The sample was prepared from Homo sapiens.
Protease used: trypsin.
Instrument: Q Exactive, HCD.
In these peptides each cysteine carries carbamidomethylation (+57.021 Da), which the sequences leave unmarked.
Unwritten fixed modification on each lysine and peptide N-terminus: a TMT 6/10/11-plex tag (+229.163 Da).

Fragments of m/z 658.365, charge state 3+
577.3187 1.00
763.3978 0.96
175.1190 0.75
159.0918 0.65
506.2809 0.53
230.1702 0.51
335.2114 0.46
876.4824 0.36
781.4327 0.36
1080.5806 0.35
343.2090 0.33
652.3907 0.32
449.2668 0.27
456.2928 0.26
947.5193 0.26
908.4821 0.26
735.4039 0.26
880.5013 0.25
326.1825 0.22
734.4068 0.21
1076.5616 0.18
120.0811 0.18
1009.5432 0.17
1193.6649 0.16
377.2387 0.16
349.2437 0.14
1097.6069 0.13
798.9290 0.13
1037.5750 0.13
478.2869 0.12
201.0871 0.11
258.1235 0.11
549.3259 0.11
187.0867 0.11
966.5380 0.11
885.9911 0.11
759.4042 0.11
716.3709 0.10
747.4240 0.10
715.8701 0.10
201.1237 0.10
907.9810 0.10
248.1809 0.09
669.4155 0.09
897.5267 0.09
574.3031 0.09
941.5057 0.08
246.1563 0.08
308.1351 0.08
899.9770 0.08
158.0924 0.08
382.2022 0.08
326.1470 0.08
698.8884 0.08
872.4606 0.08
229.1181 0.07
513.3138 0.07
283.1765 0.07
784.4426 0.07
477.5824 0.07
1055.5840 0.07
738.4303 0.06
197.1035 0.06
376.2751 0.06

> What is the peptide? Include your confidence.
1. FEAWLAEVEGRLPAR	99%

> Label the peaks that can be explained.
120.08 -> imm(F); 158.09 -> y1-NH3; 159.09 -> imm(W); 175.12 -> y1; 201.09 -> internal-EA; 201.12 -> internal-EV-CO; 229.12 -> internal-EV; 230.17 -> tag ion; 246.16 -> y2; 258.12 -> internal-AW; 326.18 -> y3-NH3; 335.21 -> y6^2; 343.21 -> y3; 349.24 -> a1; 377.24 -> b1; 449.27 -> y8^2; 456.29 -> y4; 478.29 -> a2; 506.28 -> b2; 549.33 -> a3; 577.32 -> b3; 652.39 -> y6-NH3; 669.42 -> y6; 698.89 -> y12^2; 734.41 -> y13^2; 735.40 -> a4; 759.40 -> b11^2; 763.40 -> b4; 781.43 -> y7-NH3; 798.93 -> y14^2; 876.48 -> b5; 880.50 -> y8-NH3; 897.53 -> y8; 947.52 -> b6; 1009.54 -> y9-NH3; 1076.56 -> b7; 1080.58 -> y10-NH3; 1097.61 -> y10; 1193.66 -> y11-NH3

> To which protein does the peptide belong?
Formin-binding protein 1 (FNBP1, Q96RU3), residues 475 to 489.

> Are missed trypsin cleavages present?
1: after R11.

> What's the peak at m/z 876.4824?
What appears at m/z 876.4824 is b5, namely the first 5 residues (FEAWL), charge 1+.